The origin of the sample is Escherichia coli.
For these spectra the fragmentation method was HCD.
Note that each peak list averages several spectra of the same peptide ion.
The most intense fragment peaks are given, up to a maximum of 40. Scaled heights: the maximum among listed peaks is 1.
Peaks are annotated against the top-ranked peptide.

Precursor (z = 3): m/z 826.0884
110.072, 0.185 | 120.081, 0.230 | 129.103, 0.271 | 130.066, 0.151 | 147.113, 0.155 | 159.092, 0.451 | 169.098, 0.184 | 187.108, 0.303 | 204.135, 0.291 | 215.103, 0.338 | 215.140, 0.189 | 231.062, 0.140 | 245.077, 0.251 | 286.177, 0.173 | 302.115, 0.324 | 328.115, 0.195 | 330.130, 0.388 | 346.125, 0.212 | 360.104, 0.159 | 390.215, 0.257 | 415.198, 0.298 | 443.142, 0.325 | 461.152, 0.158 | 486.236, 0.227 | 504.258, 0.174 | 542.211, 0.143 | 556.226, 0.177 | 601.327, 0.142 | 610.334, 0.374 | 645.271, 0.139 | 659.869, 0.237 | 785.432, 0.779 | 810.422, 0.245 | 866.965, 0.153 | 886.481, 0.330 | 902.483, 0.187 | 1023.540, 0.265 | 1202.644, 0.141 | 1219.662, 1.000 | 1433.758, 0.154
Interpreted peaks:
mz,ion
147.113,y1
204.135,y2
390.215,y3
504.258,y4
785.432,y7
886.481,y8
1023.540,y9
1219.662,y11
610.334,y11²⁺
659.869,y12²⁺
1433.758,y13
810.422,y14²⁺
866.965,y15²⁺
902.483,y16²⁺
215.103,b2
330.130,b3
129.103,y1-H2O
1202.644,y11-NH3
601.327,y11-H2O²⁺
542.211,b5-H2O
187.108,a2
169.098,int(PA)
215.140,int(TL)
231.062,int(DD)
245.077,int(DE)
286.177,int(TLA)
302.115,int(WD)
328.115,int(DET-H2O)
346.125,int(DET)
360.104,int(DDE)
415.198,int(LWD)
461.152,int(DDET)
486.236,int(ALWD)
110.072,imm H
159.092,imm W
Ranking:
- VDDETLALWDVPVHTPALNWGK: 99%
Mods: none | Theoretical neutral mass: 2475.2434 Da | Backbone bonds with an ion: 15 of 21 | Order not fixed by the main ion series: V1-D2, E4-L6, P12-V13, P16-L18